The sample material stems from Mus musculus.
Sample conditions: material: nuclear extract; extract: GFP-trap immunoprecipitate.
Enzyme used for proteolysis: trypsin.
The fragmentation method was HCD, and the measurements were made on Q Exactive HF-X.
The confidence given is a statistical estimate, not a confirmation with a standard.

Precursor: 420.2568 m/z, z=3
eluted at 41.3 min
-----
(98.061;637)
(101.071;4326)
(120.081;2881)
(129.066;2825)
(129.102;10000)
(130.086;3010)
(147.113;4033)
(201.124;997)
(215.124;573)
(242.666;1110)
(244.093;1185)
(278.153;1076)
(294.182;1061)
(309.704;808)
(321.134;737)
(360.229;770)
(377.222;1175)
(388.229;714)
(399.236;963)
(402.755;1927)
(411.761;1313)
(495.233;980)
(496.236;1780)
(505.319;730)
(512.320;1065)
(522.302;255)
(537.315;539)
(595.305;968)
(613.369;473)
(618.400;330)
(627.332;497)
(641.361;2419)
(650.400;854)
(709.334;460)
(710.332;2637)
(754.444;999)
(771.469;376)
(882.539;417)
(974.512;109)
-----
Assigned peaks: y1 147.113, y2 278.153, y3 377.222, y4 505.319, y5 618.400, y5(2+) 309.704, b3 399.236, b4 512.320, b5 641.361, b6 754.444, b7 882.539, y1-18 129.102, y1-17 130.086, a5 613.369
Leading candidate: LREIELKVMK (99%)
Calculated monoisotopic mass: 1257.7479 Da
Mass error: +0.5 ppm
Matched intensity: 47%
Protein match: U2 snRNP-associated SURP motif-containing protein (U2surp, Q6NV83)
Position in protein: 844-853
Protein's organism: Mus musculus
Observed mass: 1257.749 Da
Order not shown by the fragments: L1-E3